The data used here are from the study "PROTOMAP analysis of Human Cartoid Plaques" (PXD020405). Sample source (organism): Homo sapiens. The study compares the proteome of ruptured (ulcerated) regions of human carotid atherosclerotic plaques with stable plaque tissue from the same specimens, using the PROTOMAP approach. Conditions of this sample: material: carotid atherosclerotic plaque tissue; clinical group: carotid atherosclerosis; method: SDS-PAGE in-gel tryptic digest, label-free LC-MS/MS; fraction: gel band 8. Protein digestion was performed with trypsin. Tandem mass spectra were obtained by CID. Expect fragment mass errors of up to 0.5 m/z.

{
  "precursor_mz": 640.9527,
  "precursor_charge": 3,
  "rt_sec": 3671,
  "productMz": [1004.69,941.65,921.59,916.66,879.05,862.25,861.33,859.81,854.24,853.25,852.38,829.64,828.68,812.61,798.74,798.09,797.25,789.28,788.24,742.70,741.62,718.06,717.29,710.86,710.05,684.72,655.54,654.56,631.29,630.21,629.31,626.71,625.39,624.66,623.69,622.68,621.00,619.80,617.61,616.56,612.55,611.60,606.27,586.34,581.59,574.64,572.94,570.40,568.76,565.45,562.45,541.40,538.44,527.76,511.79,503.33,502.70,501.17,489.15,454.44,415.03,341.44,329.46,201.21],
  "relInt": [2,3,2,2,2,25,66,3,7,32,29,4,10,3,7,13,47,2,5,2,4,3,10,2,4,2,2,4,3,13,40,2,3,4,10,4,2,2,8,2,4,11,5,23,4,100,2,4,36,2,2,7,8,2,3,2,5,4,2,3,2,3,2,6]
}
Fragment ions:
341.44  y_3
454.44  y_4
541.40  y_5
654.56  y_6
741.62  y_7
828.68  y_8
565.45  y_11^2
717.29  y_13^2
797.25  y_14^2
861.33  y_15^2
574.64  y_15^3
617.61  y_16^3
201.21  b_2
489.15  b_4
511.79  b_8^2
611.60  y_16-H2O^3
538.44  b_9-H2O^2
655.54  y_6 13C
742.70  y_7 13C
829.64  y_8 13C
Peptide call: AEQC[Carbamidomethyl]C[Carbamidomethyl]E[Methyl]ETASSISLHGK
Assignment confidence: 65%
Could also be: AEQC[Carbamidomethyl]C[Carbamidomethyl]EE[Methyl]TASSISLHGK, 20%
These differ only in where the modification sits.
Protein's organism: Homo sapiens